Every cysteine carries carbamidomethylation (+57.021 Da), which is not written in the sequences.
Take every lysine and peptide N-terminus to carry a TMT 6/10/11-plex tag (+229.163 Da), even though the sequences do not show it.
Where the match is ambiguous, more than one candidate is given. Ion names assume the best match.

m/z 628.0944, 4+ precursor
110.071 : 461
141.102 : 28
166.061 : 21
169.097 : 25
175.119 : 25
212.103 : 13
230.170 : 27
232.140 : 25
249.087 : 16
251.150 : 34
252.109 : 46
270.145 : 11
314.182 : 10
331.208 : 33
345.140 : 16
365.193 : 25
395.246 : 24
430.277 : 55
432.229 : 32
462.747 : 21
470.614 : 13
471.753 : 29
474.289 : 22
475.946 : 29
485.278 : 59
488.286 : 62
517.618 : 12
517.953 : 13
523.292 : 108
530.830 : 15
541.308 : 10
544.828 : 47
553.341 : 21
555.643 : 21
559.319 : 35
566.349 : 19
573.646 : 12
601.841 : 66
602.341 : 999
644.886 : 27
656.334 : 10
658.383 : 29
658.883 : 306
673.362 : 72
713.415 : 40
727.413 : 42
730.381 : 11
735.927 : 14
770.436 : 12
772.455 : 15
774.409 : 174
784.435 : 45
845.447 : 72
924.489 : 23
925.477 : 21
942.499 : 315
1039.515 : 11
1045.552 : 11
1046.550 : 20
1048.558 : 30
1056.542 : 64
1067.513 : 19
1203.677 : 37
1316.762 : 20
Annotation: 175.119 (y(1) +R) | 232.140 (y(2) +G) | 331.208 (y(3) +V) | 430.277 (y(4) +V) | 559.319 (y(5) +E) | 673.362 (y(6) +N) | 774.409 (y(7) +T) | 845.447 (y(8) +A) | 942.499 (y(9) +P) | 471.753 (y(9)++) | 1056.542 (y(10) +N) | 432.229 (b(2) +SD) | 395.246 (b(3)++ +K) | 488.286 (b(4)++ +W) | 544.828 (b(5)++ +I) | 1203.677 (b(6) +D) | 602.341 (b(6)++) | 1316.762 (b(7) +I) | 658.883 (b(7)++) | 727.413 (b(8)++ +H) | 485.278 (b(8)+++) | 784.435 (b(9)++ +N) | 523.292 (b(9)+++) | 555.643 (b(10)+++ +P) | 314.182 (y(3)-NH3) | 541.308 (y(5)-H2O) | 656.334 (y(6)-NH3) | 924.489 (y(9)-H2O) | 925.477 (y(9)-NH3) | 462.747 (y(9)-H2O++) | 1039.515 (y(10)-NH3) | 772.455 (b(3)-NH3) | 141.102 (int. PA-CO) | 169.097 (int. PA) | 212.103 (int. NP) | 251.150 (int. IH) | 252.109 (int. HN) | 270.145 (int. PAT) | 345.140 (int. TNE) | 365.193 (int. IHN) | 110.071 (imm. H) | 230.170 (whole tag)
Best match: SDKWIDIHNPATNEVVGR
Assignment confidence: 99%
Mods: only the fixed ones
Error: -0.2 ppm
Share of listed intensity explained: 88%
Cleavages seen: 16 of 17
Observed mass: 2508.348 Da

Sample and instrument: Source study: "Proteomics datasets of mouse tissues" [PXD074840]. The material is from Mus musculus. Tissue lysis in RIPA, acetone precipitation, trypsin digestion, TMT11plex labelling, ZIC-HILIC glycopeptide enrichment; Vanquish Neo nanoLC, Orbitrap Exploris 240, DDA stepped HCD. The sample: strain: C57BL/6N; sex: male and female mixed in TMT set. The enzyme used for digestion was trypsin. Instrument used: Orbitrap Exploris 240. Fragmentation used: HCD.